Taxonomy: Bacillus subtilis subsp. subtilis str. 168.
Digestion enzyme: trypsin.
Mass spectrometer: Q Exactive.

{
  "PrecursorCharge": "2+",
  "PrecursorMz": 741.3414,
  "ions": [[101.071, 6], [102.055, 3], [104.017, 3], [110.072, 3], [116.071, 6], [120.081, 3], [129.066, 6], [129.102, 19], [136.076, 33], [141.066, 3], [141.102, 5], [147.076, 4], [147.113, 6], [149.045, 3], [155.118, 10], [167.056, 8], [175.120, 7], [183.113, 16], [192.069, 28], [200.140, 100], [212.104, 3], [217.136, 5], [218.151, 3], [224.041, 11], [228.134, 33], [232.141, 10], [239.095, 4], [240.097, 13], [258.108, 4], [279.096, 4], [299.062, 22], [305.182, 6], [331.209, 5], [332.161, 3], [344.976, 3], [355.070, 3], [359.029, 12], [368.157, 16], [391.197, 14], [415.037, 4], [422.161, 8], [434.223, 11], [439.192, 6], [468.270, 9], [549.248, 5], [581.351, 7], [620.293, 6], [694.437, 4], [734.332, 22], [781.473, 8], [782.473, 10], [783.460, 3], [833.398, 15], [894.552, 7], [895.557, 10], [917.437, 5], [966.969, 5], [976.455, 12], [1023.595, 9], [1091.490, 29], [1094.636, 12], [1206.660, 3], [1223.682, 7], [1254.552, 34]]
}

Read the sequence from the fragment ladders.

With m/z 741.3414 and charge 2+, the precursor has a neutral mass of 1480.668 Da.

Start at 19.018 (water plus a proton) and follow the y series from the C-terminus:
y1 147.113: +128.095 = K
y2 218.151: +71.038 = A
y3 305.182: +87.031 = S
y4 434.223: +129.041 = E
y5 549.248: +115.025 = D
y6 620.293: +71.045 = A
y7 734.332: +114.039 = N
y8 833.398: +99.066 = V
y9 976.455: +143.057 = E(+14.02)
y10 1091.490: +115.035 = D
y11 1254.552: +163.062 = Y
Remainder from the last y ion to MH+: 227.12 = possibly A + R, or L/I + N, or Q + V

b ladder, starting at 1.007 for a proton, read from the N-terminus:
b2 228.134: +227.127 = possibly A + R, or L/I + N, or Q + V
b3 391.197: +163.063 = Y

Putting the steps together: [227.127 Da]YDE[Methyl]VNADESAK. This is not a full sequence.

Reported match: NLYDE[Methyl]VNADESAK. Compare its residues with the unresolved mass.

227.127 Da is NL, whose residues add up to 227.127.
The peptide's calculated mass is 1480.668 Da.

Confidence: good
Peak annotations:
- 102.055: immonium E
- 129.102: y1-H2O
- 136.076: immonium Y
- 147.113: y1
- 200.140: a2
- 218.151: y2
- 228.134: b2
- 279.096: int YD
- 305.182: y3
- 391.197: b3
- 434.223: y4
- 549.248: y5
- 620.293: y6
- 734.332: y7
- 833.398: y8
- 976.455: y9
- 1091.490: y10
- 1254.552: y11